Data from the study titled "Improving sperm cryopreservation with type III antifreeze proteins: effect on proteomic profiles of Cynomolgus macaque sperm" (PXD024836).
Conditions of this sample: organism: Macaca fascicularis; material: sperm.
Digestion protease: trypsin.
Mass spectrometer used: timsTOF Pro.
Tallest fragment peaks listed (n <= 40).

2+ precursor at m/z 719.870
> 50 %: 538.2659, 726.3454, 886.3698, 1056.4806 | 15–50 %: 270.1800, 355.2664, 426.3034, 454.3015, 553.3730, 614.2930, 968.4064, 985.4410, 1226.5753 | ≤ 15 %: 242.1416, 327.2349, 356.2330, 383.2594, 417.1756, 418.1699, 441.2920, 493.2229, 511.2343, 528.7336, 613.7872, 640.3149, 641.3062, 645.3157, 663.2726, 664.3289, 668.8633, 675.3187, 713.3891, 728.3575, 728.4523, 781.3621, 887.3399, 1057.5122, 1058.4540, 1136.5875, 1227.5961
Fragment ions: y4 538.27, y6 726.35, y7 886.37, y8 985.44, y8++ 493.22, y9 1056.48, y9++ 528.73, y11 1226.58, y11++ 613.79, b3 270.18, b4 383.26, b5 454.30, b6 553.37, b7 713.39, y8-NH3 968.41, a4 355.27, a5 426.30, int AVC(+57.02)S 418.17
Sequences that fit:
1) LVGLAVC(+57.02)STPHER [99%]
Chemical formula: C61H103N19O19S
Calculated mass: 1437.7398 Da
Cleavages seen: 7 of 12
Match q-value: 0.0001
Stretches of unproven order: L1-V2, S8-T9, P10-R13